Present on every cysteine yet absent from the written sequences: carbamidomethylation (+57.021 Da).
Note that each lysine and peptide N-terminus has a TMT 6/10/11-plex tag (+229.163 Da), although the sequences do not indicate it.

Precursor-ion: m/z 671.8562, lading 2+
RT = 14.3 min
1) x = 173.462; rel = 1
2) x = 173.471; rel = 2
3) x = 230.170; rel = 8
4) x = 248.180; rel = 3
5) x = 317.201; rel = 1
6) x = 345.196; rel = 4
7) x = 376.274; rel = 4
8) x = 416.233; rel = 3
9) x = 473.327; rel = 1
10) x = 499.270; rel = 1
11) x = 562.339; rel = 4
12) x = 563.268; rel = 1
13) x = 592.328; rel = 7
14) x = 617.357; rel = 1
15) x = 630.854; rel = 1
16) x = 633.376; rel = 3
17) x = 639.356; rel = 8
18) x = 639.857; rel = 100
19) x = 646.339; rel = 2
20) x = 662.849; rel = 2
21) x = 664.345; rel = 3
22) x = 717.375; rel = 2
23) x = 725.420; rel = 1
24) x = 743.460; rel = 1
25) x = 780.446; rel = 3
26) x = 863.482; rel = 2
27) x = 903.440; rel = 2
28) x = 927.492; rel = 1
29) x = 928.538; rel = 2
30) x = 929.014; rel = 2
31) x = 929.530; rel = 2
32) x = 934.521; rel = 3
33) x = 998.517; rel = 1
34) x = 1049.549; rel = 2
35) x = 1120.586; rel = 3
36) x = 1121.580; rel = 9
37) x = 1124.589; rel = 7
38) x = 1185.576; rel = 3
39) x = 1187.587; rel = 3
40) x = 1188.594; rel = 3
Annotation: y1 376.27; y3 562.34; y4 633.38; y5 780.45; y7 998.52; b1 345.20; b2 416.23; b3 563.27; y6-CH4SO 863.48; y7-CH4SO 934.52; b3-CH4SO 499.27; b4-CH4SO 646.34; b5-CH4SO 717.38; b7-CH4SO 903.44; a1 317.20; precursor-CH4SO(2+) 639.86; precursor-H2O(2+) 662.85; intact tag 230.17
Shortlist:
  DAM[Oxidation]FAGEK | 90%
Bonds covered: 6 of 7
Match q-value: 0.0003
Source protein: Glucose-6-phosphate isomerase (CTHT_0035120, G0S6P5)
Position in protein: 90-97
Taxon: Chaetomium thermophilum
Measured neutral mass: 1341.698 Da
Stretches of unproven order: G6-E7

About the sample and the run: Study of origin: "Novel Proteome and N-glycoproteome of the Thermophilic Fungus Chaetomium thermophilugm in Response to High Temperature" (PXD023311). Organism(s): Thermochaetoides thermophila. The sample: strain: CGMCC 3.17990; material: mycelium; medium: CCM medium; time: 3 days growth; temperature: 30, 50 and 55 °C mixed in one TMT set; fraction: 13. For digestion, trypsin was used. Peptides were fragmented with HCD and the spectra were recorded on Q Exactive Plus.